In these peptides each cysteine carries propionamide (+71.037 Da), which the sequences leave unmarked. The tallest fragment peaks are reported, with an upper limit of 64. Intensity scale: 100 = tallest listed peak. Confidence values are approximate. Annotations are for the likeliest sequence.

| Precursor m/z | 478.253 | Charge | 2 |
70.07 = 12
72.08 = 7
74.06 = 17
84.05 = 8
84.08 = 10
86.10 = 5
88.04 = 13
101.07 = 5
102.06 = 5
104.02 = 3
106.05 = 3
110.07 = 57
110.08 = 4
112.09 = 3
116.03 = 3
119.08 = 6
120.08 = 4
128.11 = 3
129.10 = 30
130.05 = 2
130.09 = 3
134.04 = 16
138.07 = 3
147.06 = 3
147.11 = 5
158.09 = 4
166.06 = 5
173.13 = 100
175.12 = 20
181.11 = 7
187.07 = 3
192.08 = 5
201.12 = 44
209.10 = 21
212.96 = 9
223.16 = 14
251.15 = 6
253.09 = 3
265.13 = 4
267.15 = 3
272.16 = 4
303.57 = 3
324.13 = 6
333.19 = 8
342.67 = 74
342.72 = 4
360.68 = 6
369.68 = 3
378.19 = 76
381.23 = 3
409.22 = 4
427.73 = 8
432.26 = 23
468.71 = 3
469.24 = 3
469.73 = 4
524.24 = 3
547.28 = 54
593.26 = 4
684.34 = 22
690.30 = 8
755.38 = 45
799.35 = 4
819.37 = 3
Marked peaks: 175.12 y1 | 333.19 y3 | 432.26 y4 | 547.28 y5 | 684.34 y6 | 342.67 y6++ | 755.38 y7 | 378.19 y7++ | 427.73 y8++ | 201.12 b2 | 272.16 b3 | 409.22 b4 | 158.09 y1-NH3 | 369.68 y7-NH3++ | 74.06 a1 | 173.13 a2 | 381.23 a4 | 469.24 prec-H2O++ | 181.11 int. AH-CO | 209.10 int. AH | 253.09 int. HD | 324.13 int. AHD | 72.08 immonium V | 88.04 immonium D | 110.07 immonium H | 112.09 immonium R-NH3
Top hit: TVAHDVSAR
Match probability: 0.99
Runners-up: -
Monoisotopic mass: 954.4883 Da
Backbone bonds with an ion: 7 of 8
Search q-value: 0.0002
Observed mass: 954.491 Da
Termini: one end was not made by the enzyme

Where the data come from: Organism of origin: Bos taurus. The sample: strain: German Holstein; material: kidney cortex and medulla; medium: total mixed ration, 15% crude protein. Proteins were subjected to digestion with trypsin. Instrument used: Q Exactive HF.